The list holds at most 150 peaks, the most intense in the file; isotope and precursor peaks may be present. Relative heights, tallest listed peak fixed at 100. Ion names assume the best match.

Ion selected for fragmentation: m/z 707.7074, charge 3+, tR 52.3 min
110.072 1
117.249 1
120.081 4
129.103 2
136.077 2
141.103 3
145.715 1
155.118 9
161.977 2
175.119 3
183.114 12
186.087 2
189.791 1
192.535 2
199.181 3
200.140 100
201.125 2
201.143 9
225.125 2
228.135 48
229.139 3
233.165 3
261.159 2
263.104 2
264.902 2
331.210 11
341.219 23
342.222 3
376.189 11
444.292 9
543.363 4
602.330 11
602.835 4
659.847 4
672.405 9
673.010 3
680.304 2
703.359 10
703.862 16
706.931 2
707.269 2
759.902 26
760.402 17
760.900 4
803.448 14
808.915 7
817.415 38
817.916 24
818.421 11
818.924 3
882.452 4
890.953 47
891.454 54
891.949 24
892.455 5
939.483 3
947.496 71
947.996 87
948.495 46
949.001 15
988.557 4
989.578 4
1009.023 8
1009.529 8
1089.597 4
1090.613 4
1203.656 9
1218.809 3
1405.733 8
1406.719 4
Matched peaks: 175.119 [y1 +R], 331.210 [y3 +GV], 444.292 [y4 +L], 543.363 [y5 +V], 672.405 [y6 +E], 803.448 [y7 +M], 988.557 [y9 +GK], 1089.597 [y10 +T], 1203.656 [y11 +N], 602.330 [y11^2+], 1405.733 [y13 +SD], 703.359 [y13^2+], 759.902 [y14^2+ +L], 817.415 [y15^2+ +D], 890.953 [y16^2+ +F], 947.496 [y17^2+ +L], 228.135 [b2 +NI], 341.219 [b3 +L], 659.847 [b12^2+], 808.915 [y15-NH3^2+], 200.140 [a2], 183.114 [internal LS-H2O], 201.125 [internal LS], 233.165 [internal LF-CO], 261.159 [internal LF], 263.104 [internal FD], 376.189 [internal LFD], 120.081 [imm. F], 201.143 [a2 isotope], 229.139 [b2 isotope], 342.222 [b3 isotope], 602.835 [y11^2+ isotope], 703.862 [y13^2+ isotope], 760.402 [y14^2+ isotope], 760.900 [y14^2+ 2nd isotope], 817.916 [y15^2+ isotope], 818.421 [y15^2+ 2nd isotope], 818.924 [y15^2+ 3rd isotope], 891.454 [y16^2+ isotope], 891.949 [y16^2+ 2nd isotope], 892.455 [y16^2+ 3rd isotope], 947.996 [y17^2+ isotope], 948.495 [y17^2+ 2nd isotope], 949.001 [y17^2+ 3rd isotope]
Potential peptides:
* NILFDLSDNTGKMEVLGVR (99%)
Modifications: none
Molecular formula: C92H153N25O30S
Intensity explained: 91%
Bonds covered: 14 of 18
Species: Homo sapiens
Order taken from the database: N1-I2, S7-D8, G11-K12, G17-V18

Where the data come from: Origin (species): Homo sapiens. Proteolytic enzyme: trypsin. For these spectra the fragmentation method was HCD.